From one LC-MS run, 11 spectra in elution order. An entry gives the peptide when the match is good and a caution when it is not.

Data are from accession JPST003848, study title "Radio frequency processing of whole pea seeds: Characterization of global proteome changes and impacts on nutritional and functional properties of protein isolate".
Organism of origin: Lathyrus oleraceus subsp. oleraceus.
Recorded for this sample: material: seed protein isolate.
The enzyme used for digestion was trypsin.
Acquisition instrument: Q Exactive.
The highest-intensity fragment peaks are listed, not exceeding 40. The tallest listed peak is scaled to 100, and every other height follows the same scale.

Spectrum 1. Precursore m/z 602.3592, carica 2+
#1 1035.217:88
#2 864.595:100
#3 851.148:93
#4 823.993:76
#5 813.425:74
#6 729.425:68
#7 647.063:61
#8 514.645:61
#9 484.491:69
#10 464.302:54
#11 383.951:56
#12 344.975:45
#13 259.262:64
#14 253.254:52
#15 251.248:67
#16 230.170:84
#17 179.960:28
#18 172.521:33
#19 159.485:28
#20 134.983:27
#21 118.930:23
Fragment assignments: nothing assigned
Peptide candidates: no peptide assigned

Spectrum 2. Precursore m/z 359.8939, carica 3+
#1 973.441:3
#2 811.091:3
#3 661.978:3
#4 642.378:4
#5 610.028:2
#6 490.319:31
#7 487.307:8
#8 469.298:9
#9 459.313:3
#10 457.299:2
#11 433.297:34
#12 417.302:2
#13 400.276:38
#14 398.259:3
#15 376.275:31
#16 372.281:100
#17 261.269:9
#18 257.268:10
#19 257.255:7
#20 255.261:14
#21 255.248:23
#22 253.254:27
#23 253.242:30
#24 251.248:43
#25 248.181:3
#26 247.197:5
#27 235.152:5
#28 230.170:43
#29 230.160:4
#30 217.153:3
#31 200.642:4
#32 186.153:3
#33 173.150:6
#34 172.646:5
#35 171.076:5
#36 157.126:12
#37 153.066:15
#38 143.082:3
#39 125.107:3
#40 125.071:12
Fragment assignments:
376.275 → y1
433.297 → y2
217.153 → y2(2+)
400.276 → b2
457.299 → b3
372.281 → a2
230.170 → cleaved tag
Peptide candidates: {"[TMT6plex]-VAGTSGK[TMT6plex]": "25%", "none of these": "75%"}

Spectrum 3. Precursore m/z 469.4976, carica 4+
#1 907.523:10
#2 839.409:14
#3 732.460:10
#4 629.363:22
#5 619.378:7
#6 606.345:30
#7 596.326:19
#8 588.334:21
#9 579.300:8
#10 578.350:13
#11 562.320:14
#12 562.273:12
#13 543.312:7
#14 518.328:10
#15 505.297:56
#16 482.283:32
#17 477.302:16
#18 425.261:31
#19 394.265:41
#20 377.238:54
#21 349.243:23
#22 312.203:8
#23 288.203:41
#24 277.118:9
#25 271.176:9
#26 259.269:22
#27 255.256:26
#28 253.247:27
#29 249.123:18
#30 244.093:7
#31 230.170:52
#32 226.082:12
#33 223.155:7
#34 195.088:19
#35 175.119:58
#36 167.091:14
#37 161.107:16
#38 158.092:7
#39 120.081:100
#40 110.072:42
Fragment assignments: nothing assigned
Peptide candidates: none found

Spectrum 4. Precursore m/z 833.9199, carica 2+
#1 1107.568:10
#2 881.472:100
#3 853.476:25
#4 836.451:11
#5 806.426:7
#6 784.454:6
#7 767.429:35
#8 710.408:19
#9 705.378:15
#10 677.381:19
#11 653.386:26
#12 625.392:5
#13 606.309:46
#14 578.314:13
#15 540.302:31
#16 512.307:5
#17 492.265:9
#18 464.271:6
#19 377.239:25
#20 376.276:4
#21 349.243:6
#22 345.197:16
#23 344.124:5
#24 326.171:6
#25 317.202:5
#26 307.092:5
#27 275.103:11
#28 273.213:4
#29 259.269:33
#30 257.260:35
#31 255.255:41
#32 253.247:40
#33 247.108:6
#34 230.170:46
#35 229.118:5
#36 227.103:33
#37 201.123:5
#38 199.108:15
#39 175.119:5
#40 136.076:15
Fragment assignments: nothing assigned
Peptide candidates: no reliable match

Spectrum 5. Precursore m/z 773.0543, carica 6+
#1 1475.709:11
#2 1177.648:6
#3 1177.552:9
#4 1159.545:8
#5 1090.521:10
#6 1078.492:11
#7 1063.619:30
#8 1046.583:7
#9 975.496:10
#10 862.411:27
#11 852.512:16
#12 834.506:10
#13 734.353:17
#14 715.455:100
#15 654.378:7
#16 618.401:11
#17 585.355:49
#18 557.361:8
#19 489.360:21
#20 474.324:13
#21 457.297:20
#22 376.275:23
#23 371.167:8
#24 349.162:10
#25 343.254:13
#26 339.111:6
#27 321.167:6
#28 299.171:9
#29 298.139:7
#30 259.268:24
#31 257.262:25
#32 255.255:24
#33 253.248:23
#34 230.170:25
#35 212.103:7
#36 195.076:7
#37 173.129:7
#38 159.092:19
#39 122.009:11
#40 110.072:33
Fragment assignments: nothing assigned
Peptide candidates: no peptide assigned

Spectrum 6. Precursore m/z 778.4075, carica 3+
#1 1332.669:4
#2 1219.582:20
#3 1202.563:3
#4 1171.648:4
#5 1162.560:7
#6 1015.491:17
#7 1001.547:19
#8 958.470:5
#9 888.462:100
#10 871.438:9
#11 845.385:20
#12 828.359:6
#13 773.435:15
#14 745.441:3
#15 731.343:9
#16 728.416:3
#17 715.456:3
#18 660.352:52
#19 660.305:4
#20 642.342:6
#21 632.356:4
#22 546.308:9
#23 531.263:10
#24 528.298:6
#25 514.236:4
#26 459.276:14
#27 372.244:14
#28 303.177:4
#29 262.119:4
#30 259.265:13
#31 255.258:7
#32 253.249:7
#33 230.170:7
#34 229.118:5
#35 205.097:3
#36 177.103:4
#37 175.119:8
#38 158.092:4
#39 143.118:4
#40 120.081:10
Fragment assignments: nothing assigned
Peptide candidates: no reliable match

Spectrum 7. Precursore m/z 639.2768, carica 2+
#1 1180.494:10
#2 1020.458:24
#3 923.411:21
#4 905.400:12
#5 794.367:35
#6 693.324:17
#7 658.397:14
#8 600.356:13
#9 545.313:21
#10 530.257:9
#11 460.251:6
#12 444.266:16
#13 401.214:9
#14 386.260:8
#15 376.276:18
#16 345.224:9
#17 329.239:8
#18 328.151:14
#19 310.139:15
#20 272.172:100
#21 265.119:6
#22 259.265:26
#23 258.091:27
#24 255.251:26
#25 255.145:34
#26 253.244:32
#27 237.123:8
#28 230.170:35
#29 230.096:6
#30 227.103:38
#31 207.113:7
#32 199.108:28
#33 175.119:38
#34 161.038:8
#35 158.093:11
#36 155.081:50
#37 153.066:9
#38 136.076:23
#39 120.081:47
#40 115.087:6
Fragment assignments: nothing assigned
Peptide candidates: no peptide assigned

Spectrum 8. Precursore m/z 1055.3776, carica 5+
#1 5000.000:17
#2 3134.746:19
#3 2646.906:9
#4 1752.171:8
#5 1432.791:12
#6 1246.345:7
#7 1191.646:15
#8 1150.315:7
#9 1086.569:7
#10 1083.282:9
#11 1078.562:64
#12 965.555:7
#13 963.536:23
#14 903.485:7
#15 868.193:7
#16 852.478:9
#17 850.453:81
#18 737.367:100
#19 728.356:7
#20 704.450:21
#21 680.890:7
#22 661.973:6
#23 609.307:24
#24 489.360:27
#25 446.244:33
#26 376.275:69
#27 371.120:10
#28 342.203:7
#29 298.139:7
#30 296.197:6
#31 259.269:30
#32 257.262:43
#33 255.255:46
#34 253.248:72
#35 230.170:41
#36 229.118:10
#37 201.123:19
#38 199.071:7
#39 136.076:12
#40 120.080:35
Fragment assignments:
376.275 → y1
489.360 → y2
704.450 → y4
3134.746 → y23
1083.282 → y24(3+)
446.244 → b2
609.307 → b3
737.367 → b4
850.453 → b5
963.536 → b6
1078.562 → b7
1191.646 → b8
201.123 → IS internal
229.118 → ID internal
342.203 → LID internal
120.080 → immonium F
136.076 → immonium Y
230.170 → cleaved tag
Peptide candidates: {"[TMT6plex]-TDYQLIDISEDGFVSLLTESGGTK[TMT6plex]DDLK[TMT6plex]LPSDDSLLSQIK[TMT6plex]": "90%"}
Formula: C222[13C]16H387N49[15N]4O79; Error: +3.9 ppm; Explained intensity: 64%; Backbone bonds with an ion: 12 of 39; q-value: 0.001; Order not shown by the fragments: T1-D2, S9-L16, T18-L36, S37-Q38

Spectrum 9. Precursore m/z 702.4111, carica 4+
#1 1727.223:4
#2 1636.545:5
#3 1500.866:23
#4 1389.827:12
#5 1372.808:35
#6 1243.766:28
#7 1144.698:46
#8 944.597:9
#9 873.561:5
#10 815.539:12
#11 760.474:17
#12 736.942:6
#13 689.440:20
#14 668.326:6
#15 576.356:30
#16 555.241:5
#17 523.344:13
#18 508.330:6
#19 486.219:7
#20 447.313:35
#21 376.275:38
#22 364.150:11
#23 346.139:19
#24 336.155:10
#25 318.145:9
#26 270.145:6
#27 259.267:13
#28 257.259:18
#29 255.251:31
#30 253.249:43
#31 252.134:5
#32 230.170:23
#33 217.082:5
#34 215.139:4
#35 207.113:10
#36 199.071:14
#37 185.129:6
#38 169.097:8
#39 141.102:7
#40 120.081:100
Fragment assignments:
376.275 → y1
523.344 → y2
815.539 → b3
508.330 → b5(2+)
1144.698 → b6
1243.766 → b7
1372.808 → b8
1500.866 → b9
185.129 → LA internal
486.219 → EVEQ internal
120.081 → immonium F
230.170 → cleaved tag
Peptide candidates: {"[TMT6plex]-IK[TMT6plex]DSLEVEQLAEILEDFK[TMT6plex]": "90%"}
Formula: C119[13C]12H215N24[15N]3O39; Error: +6.0 ppm; Explained intensity: 48%; Backbone bonds with an ion: 8 of 17; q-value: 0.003; Order not shown by the fragments: I1-D3, S4-L5, L10-D16

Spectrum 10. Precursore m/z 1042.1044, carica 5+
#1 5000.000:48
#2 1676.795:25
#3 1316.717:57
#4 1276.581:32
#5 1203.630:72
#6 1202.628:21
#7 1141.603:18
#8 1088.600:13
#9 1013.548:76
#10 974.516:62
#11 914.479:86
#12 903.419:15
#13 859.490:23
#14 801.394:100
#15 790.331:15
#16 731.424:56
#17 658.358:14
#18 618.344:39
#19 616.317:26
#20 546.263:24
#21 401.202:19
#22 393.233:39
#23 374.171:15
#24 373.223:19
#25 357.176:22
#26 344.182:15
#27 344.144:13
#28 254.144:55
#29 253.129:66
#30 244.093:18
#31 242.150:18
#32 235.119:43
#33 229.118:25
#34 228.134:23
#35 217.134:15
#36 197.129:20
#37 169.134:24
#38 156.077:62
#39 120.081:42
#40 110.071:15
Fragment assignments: nothing assigned
Peptide candidates: no reliable match

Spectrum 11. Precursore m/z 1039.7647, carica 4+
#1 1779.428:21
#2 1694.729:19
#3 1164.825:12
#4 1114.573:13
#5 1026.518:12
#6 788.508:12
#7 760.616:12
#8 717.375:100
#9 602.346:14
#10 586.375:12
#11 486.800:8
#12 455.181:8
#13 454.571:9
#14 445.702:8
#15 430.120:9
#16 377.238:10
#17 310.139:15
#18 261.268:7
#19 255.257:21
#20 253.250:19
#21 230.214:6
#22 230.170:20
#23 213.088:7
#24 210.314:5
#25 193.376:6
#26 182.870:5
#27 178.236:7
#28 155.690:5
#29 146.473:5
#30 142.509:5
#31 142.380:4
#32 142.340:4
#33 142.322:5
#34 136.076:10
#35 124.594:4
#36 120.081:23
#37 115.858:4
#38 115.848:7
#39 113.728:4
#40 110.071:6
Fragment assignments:
788.508 → y5
377.238 → b1
602.346 → b4
717.375 → b5
1026.518 → b8
310.139 → DPP internal
110.071 → immonium H
120.081 → immonium F
136.076 → immonium Y
230.170 → cleaved tag
Peptide candidates: {"[+229.1629]-FGPADPPDFLNYEGC[+45.9877]EFLLISASDDIEHELGLK[+229.1629]": "60%", "none of these": "40%"}